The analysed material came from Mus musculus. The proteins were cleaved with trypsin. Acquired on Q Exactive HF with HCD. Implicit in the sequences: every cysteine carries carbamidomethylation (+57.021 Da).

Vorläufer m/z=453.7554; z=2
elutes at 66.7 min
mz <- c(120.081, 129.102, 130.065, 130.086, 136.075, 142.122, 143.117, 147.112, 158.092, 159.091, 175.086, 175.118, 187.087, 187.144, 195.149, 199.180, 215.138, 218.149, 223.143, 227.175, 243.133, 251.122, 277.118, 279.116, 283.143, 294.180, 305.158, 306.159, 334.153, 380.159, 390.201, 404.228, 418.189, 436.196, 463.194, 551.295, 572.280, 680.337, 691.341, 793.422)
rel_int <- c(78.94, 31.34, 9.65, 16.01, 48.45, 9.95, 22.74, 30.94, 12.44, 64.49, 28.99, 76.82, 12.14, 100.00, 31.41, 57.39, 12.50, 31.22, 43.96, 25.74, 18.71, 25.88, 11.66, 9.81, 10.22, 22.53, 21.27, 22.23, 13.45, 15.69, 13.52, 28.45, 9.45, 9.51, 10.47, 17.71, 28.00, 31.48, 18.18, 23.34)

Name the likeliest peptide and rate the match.
ILEFWAK (0.99)

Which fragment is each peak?
120.081 (immonium F), 129.102 (y_1-H2O+), 130.086 (y_1-NH3+), 147.112 (y_1+), 159.091 (immonium W), 199.180 (a_2+), 218.149 (y_2+), 227.175 (b_2+), 390.201 (int(LEF)), 404.228 (y_3+), 463.194 (int(EFW)), 551.295 (y_4+), 680.337 (y_5+), 793.422 (y_6+)